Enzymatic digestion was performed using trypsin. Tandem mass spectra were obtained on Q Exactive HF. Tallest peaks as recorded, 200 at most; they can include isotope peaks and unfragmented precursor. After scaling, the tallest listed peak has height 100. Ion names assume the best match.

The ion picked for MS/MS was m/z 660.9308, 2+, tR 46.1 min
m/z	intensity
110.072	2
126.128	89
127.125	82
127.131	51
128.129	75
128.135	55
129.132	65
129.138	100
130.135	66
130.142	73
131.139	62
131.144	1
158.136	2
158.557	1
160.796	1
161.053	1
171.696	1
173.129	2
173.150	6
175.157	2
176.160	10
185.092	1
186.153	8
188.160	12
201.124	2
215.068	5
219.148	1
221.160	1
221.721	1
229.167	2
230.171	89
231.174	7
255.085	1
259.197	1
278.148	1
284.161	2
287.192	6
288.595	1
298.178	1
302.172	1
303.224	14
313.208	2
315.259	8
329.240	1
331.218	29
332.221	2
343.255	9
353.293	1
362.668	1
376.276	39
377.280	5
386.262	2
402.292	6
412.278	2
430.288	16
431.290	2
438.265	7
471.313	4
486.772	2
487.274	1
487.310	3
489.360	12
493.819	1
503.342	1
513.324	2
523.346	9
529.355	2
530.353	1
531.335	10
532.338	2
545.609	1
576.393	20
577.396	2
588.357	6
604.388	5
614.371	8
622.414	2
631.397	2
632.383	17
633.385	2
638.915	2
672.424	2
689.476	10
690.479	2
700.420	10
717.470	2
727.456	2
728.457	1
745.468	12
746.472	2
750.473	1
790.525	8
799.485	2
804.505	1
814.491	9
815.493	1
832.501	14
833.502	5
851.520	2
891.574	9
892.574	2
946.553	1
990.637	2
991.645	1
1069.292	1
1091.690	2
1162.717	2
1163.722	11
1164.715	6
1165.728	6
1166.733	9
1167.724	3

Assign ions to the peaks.
mz,ion
129.138,reporter ion
230.171,whole tag
126.128,reporter ion
127.125,reporter ion
128.129,reporter ion
130.142,reporter ion
130.135,reporter ion
129.132,reporter ion
131.139,reporter ion
128.135,reporter ion
127.131,reporter ion
376.276,y1
331.218,b1
576.393,y3
632.383,b4
430.288,b2
832.501,b6
303.224,a1
489.360,y2
745.468,b5
689.476,y4
531.335,b3
891.574,y6
814.491,b6-H2O
614.371,b4-H2O
790.525,y5
231.174,whole tag isotope
402.292,a2
604.388,a4
377.280,y1 isotope
833.502,b6 isotope
487.310,y7-NH3^2
577.396,y3 isotope
431.290,b2 isotope
990.637,y7
727.456,b5-H2O
717.470,a5
690.479,y4 isotope
284.161,internal-VTT-H2O
201.124,internal-VT
633.385,b4 isotope
412.278,b2-H2O
746.472,b5 isotope
332.221,b1 isotope
532.338,b3 isotope
892.574,y6 isotope
173.129,internal-VT-CO
513.324,b3-H2O
131.144,reporter ion
728.457,b5-H2O isotope
815.493,b6-H2O isotope
302.172,internal-VTT
991.645,y7 isotope
804.505,a6
503.342,a3

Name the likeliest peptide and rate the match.
(tmt)-TVTTLSIK(tmt)
Confidence in the match: 99%
Apparently also in the isolation window: (tmt)-LQTQVFK(tmt), charge 2, m/z 661.42; its peaks: b2 471.313, y2 523.346, y3 622.414, b4 700.420, y4 750.473, b5 799.485, y5 851.520, b6 946.553